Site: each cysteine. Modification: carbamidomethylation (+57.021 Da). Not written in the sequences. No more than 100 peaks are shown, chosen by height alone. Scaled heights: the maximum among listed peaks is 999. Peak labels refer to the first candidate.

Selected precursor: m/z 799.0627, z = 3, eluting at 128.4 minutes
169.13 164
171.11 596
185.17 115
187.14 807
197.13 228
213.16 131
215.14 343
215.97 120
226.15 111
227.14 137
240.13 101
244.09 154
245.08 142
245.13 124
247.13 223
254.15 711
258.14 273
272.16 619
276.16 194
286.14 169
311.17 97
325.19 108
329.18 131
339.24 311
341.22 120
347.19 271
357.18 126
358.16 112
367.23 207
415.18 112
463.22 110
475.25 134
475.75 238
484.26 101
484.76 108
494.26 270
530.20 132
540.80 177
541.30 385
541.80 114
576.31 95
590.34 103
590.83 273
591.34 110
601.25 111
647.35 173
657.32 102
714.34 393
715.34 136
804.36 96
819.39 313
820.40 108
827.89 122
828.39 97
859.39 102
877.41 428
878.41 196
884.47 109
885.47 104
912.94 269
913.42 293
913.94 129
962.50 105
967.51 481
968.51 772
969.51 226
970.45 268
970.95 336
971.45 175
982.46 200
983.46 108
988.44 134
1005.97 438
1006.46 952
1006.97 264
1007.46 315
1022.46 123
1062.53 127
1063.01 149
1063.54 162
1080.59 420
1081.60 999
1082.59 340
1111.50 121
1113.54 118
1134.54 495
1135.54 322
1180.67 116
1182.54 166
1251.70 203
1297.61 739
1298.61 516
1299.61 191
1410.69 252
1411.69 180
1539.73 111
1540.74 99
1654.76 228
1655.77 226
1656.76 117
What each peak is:
y2+	276.16
y3+	347.19
y4+	494.26
y5+	657.32
y6+	714.34
y7+	877.41
y9+	1134.54
y10+	1297.61
y11+	1410.69
y12+	1539.73
y13+	1654.76
y13++	827.89
y15++	912.94
y16++	970.45
y17++	1005.97
b2+	171.11
b3+	272.16
y2-H2O+	258.14
y3-H2O+	329.18
y7-H2O+	859.39
y8-H2O+	988.44
b3-H2O+	254.15
b4-H2O+	367.23
int LT-CO	187.14
int LT-H2O	197.13
int LT	215.14
int ADG	244.09
int DE	245.08
int DGI	286.14
int LADG	357.18
int IDE	358.16
int GIDE	415.18
y6+ 13C	715.34
y13++ 13C	828.39
y7+ 13C	878.41
y16++ 13C	970.95
y16++ 13C2	971.45
y9+ 13C	1135.54
y10+ 13C	1298.61
y10+ 13C2	1299.61
y11+ 13C	1411.69
y12+ 13C	1540.74
y13+ 13C	1655.77
y13+ 13C2	1656.76
Match: GLTLADGIDEIYKEYGYFAEK
Confidence: confident, 99%
Mods: none
Formula: C111H163N23O36
Matched intensity: 51%
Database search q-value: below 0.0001
Neutral mass: 2394.166 Da
Stretches of unproven order: G1-L2, G7-I8, K13-E14, E20-K21

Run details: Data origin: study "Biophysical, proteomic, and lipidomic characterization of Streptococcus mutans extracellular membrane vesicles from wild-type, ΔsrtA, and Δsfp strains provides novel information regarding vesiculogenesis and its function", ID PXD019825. This sample is of Streptococcus mutans serotype C origin. Sample details: material: cytoplasmic membrane; medium: Terleckyj defined medium; genotype: srtA deletion. Peptides were generated by digestion with trypsin. Mass spectrometer: Q Exactive HF.